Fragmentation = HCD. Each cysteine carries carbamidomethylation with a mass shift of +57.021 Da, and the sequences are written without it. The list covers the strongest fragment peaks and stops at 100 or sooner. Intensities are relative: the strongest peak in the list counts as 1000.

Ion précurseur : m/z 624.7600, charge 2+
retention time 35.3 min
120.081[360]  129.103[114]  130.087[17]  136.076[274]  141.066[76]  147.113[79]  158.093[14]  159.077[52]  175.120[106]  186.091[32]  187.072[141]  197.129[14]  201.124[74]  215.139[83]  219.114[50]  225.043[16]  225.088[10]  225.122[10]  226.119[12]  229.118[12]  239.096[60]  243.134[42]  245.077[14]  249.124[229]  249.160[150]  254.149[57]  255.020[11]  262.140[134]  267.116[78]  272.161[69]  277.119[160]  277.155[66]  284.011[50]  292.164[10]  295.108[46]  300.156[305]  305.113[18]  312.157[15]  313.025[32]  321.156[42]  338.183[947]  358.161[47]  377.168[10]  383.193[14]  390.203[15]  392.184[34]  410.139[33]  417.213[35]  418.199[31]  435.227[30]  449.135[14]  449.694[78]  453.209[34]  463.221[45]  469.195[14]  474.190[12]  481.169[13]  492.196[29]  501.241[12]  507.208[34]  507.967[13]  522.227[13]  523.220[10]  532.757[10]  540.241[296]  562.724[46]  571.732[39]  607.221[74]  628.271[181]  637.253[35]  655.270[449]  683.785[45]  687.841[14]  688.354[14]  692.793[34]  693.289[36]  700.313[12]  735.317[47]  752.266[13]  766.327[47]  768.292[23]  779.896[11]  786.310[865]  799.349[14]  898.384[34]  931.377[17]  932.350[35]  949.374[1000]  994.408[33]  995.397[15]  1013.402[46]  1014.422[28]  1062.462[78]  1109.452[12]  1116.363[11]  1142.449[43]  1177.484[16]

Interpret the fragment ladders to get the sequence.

The precursor appears at m/z 624.7600 with charge 2+; its neutral mass is 1247.505 Da.

y ladder from the C-terminus, baseline water + proton = 19.018:
y1 175.120: +156.102 = R
y2 338.183: +163.063 = Y
y3 453.209: +115.026 = D
y4 540.241: +87.032 = S
y5 655.270: +115.029 = D
y6 786.310: +131.040 = M
y7 949.374: +163.064 = Y
y8 1062.462: +113.088 = L/I
y9 1177.484: +115.022 = D
Difference between MH+ and the last y ion: 71.03 = A

The b series goes from the N-terminus, and its starting value is a proton (1.007):
b? 187.072: +186.065 = a gap that fits W, or A + D, or E + G (order open)
b? 300.156: +113.084 = L/I
b? 463.221: +163.065 = Y

The peptide in the match is ADIYMDSDYR, at 1247.513 Da by calculation. The steps do not tell L from I, so the letters chosen there are not shown by the ladders.

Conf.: very likely, 90%
Explained peaks:
Imm-Y: 136.08
y1-NH3: 158.09
a2: 159.08
y1: 175.12
b2: 187.07
DI-CO internal: 201.12
DI internal: 229.12
IY-CO internal: 249.16
a3: 272.16
IY internal: 277.16
b3: 300.16
y2-NH3: 321.16
y2: 338.18
DIY internal: 392.18
YMD internal: 410.14
a4: 435.23
MDSD internal: 449.14
y3: 453.21
b4: 463.22
y4-H2O: 522.23
y4-NH3: 523.22
y4: 540.24
y5-H2O: 637.25
y5: 655.27
y6: 786.31
y7-NH3: 932.35
y7: 949.37
y8: 1062.46
y9: 1177.48